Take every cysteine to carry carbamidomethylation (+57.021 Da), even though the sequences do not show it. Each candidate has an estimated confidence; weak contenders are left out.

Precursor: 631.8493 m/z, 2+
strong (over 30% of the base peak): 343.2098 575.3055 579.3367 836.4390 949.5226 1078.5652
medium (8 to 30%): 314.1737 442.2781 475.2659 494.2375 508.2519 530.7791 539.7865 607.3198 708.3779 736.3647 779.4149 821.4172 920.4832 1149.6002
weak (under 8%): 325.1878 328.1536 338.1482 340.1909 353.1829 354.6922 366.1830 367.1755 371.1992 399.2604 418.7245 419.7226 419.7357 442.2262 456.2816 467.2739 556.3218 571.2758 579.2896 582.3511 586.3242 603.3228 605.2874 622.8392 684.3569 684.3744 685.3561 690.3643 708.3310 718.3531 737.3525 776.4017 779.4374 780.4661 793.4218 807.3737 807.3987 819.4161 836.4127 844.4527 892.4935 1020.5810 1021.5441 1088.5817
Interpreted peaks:
314.1737: b3
338.1482: internal-AEH
343.2098: y3
354.6922: y6 2+
418.7245: y8 2+
442.2781: y4
475.2659: y9 2+
530.7791: y10-H2O 2+
539.7865: y10 2+
575.3055: y11 2+
579.3367: y5
622.8392: precursor-H2O 2+
684.3569: b7
690.3643: y6-H2O
708.3779: y6
779.4149: y7
793.4218: a8
819.4161: y8-NH3
821.4172: b8
836.4390: y8
892.4935: a9
920.4832: b9
949.5226: y9
1078.5652: y10
1088.5817: b11
1149.6002: y11
Peptide candidates:
#1 IAELGAEHVPAR, firm
Modified residues: none
Intensity explained: 79%
Bond coverage: 10 of 11
Observed mass: 1261.684 Da
Residues the ladder does not order: P10-A11

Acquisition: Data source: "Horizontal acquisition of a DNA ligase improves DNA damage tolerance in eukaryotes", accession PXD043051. Species of origin: Adineta vaga. The sample: material: whole animal soluble protein extract. Cleaved with trypsin. Acquired on timsTOF Pro.